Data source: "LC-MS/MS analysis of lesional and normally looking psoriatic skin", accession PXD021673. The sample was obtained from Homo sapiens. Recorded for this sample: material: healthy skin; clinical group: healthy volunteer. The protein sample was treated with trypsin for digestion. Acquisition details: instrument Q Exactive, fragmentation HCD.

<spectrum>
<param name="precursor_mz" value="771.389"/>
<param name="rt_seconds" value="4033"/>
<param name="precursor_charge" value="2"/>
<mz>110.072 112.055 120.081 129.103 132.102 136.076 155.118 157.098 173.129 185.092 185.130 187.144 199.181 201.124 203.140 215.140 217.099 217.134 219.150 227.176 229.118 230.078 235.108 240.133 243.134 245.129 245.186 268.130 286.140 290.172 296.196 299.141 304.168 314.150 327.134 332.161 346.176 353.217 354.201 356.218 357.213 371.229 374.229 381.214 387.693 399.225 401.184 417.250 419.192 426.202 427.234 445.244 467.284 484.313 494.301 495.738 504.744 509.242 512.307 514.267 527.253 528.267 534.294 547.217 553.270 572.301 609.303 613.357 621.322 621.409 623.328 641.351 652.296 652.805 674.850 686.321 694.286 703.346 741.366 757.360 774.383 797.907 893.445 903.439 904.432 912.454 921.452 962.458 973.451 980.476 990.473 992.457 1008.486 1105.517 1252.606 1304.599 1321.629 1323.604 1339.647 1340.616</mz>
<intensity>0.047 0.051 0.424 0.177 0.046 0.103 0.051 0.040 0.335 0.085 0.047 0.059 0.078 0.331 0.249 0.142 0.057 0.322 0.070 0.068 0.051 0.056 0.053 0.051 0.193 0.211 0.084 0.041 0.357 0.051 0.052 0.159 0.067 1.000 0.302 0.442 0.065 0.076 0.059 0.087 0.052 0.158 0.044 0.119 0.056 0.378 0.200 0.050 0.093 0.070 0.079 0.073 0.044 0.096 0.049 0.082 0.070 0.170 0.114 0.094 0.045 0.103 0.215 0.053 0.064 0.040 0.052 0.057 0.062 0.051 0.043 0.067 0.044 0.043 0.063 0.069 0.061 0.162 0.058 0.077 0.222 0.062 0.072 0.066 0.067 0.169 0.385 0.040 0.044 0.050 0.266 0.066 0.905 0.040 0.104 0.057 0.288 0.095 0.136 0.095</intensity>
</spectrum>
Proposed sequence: KVETNMAFSPFSIA (99%)
Modified residues: none
Molecular formula: C70H108N16O21S
Explained intensity: 44%
Neutral mass: 1540.763 Da
Marked peaks:
- y2, 203.14
- y3, 290.17
- y5, 534.29
- y6, 621.32
- b3, 357.21
- b5, 572.30
- b6, 703.35
- b7, 774.38
- b7²⁺, 387.69
- b8, 921.45
- b9, 1008.49
- b9²⁺, 504.74
- b10²⁺, 553.27
- b11, 1252.61
- b12, 1339.65
- y2-H2O, 185.13
- b6-NH3, 686.32
- b7-NH3, 757.36
- b8-H2O, 903.44
- b8-NH3, 904.43
- b9-H2O, 990.47
- b9-H2O²⁺, 495.74
- b12-H2O, 1321.63
- internal FSP-H2O, 314.15
- internal FSP, 332.16
- internal SPFS, 419.19
- internal PFSI, 445.24
- imm(F), 120.08